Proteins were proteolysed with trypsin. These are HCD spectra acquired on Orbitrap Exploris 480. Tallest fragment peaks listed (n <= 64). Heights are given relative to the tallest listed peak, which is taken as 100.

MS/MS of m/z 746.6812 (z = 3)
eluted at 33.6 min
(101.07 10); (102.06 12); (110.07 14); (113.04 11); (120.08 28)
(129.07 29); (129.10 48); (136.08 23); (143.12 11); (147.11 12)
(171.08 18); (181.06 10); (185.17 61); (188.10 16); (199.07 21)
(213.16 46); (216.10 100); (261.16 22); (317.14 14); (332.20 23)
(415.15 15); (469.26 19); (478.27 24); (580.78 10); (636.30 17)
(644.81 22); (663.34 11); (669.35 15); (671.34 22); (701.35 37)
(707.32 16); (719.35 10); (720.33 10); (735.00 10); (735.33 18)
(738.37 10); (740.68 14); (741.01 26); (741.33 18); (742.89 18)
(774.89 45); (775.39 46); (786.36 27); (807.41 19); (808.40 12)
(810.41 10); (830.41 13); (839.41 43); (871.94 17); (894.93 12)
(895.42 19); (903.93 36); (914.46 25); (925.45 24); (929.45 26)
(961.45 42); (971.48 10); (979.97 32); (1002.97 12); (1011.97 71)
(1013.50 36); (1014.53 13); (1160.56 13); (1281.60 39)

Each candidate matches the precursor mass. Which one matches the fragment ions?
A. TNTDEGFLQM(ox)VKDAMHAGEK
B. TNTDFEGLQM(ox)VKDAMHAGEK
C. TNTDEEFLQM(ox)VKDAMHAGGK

Candidate C. Matched b and y ions: 7 for A, 6 for B and 18 for C.

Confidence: 0.99
Peak labels: 101.07 imm Q, 102.06 imm E, 110.07 imm H, 120.08 imm F, 129.07 int. AG, 129.10 y1-H2O, 147.11 y1, 188.10 a2, 199.07 b2-NH3, 216.10 b2, 261.16 y3, 317.14 b3, 332.20 y4, 415.15 b4-NH3, 469.26 y5, 580.78 y11^2+, 636.30 y12-NH3^2+, 644.81 y12^2+, 669.35 y13-CH4SO^2+, 671.34 y7, 701.35 y13^2+, 740.68 precursor-H2O^3+, 741.01 precursor-NH3^3+, 742.89 y14-CH4SO^2+, 774.89 y14^2+, 775.39 y14^2+ isotope, 786.36 y8, 807.41 y15-CH4SO^2+, 830.41 y15-H2O^2+, 839.41 y15^2+, 871.94 y16-CH4SO^2+, 894.93 y16-H2O^2+, 895.42 y16-NH3^2+, 903.93 y16^2+, 914.46 y9, 929.45 y17-CH4SO^2+, 961.45 y17^2+, 979.97 y18-CH4SO^2+, 1002.97 y18-H2O^2+, 1011.97 y18^2+, 1160.56 y11